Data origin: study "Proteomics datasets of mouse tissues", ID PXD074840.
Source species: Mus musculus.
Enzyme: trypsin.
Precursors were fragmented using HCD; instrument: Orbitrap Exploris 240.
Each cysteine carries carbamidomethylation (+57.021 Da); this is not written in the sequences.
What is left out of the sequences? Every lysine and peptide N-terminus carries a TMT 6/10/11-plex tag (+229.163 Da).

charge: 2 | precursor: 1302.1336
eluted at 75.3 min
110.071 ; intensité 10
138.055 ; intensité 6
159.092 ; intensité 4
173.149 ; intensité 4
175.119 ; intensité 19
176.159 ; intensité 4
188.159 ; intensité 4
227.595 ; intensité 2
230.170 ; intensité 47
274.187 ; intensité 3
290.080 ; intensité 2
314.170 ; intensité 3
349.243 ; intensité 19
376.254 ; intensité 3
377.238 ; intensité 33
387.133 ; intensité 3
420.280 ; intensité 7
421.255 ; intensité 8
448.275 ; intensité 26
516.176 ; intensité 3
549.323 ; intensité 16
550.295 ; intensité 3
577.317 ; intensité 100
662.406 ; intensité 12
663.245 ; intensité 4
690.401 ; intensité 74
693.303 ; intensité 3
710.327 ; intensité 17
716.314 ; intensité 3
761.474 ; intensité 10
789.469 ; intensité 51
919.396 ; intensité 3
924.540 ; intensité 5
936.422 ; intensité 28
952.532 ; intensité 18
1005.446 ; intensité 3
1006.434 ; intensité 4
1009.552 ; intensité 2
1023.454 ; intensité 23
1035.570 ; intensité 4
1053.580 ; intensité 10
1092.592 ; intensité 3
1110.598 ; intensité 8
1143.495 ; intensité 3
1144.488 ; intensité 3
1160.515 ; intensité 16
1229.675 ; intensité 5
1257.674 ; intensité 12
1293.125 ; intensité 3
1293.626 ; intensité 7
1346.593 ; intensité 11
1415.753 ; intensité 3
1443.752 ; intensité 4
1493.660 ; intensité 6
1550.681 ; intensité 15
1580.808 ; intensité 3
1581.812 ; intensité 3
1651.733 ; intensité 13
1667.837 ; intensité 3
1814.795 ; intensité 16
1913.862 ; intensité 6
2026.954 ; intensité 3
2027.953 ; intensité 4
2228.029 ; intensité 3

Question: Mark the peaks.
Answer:
110.07,imm(H)
159.09,imm(W)
175.12,y1
230.17,cleaved tag
274.19,y2
290.08,internal EC
314.17,internal AEL
349.24,a1
377.24,b1
387.13,internal PEC
420.28,a2
421.26,y3
448.28,b2
516.18,internal PECE
549.32,a3
550.30,y4
577.32,b3
662.41,a4
663.25,internal PECEF
690.40,b4
693.30,y5-NH3
710.33,y5
761.47,a5
789.47,b5
919.40,y7-NH3
924.54,a6
936.42,y7
952.53,b6
1005.45,y8-H2O
1006.43,y8-NH3
1023.45,y8
1035.57,b7-H2O
1053.58,b7
1092.59,b8-H2O
1110.60,b8
1143.50,y9-NH3
1144.49,y9-NH3 13C
1160.52,y9
1229.68,a9
1257.67,b9
1293.13,precursor-H2O²⁺
1293.63,precursor-NH3²⁺
1346.59,y10
1415.75,a10
1443.75,b10
1493.66,y11
1550.68,y12
1580.81,b11
1581.81,b11 13C
1651.73,y13
1667.84,b12
1814.80,y14
1913.86,y15
2026.95,y16
2027.95,y16 13C

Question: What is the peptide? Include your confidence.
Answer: {"FAELVYTGFWHSPECEFVR": 0.99}